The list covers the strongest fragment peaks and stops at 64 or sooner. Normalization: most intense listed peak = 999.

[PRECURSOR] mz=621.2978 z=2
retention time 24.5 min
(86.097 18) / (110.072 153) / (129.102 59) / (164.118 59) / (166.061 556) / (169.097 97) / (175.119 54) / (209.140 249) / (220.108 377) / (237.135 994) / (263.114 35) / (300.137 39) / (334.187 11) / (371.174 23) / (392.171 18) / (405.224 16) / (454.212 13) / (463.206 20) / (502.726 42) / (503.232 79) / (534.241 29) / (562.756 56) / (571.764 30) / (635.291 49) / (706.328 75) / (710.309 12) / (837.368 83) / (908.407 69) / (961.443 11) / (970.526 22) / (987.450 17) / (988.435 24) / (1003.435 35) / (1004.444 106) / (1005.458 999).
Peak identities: 110.072 = immonium H, 169.097 = int PA, 175.119 = y1+, 209.140 = a2+, 237.135 = b2+, 300.137 = int PAM, 334.187 = b3+, 371.174 = int PAMA, 392.171 = y4+, 405.224 = b4+, 463.206 = y5+, 503.232 = y11++, 534.241 = y6+, 562.756 = y12-H2O++, 571.764 = y12++, 635.291 = y7+, 706.328 = y8+, 837.368 = y9+, 908.407 = y10+, 987.450 = y11-H2O+, 988.435 = y11-NH3+, 1005.458 = y11+
Likeliest peptide: VHPAMATAAGGCR (99%)
Modifications: none
Theoretical neutral mass: 1240.5805 Da
Backbone bonds with an ion: 10 of 12
From protein: Splicing factor 1 (Sf1, F6SRV1)
Residues: 143-155
Taxon: Mus musculus

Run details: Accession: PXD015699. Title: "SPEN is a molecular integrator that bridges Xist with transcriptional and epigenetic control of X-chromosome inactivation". The origin of the sample is Mus musculus. Recorded for this sample: material: nuclear extract; extract: GFP-trap immunoprecipitate. Proteins were proteolysed with trypsin. Run on Q Exactive HF-X, fragmented with HCD.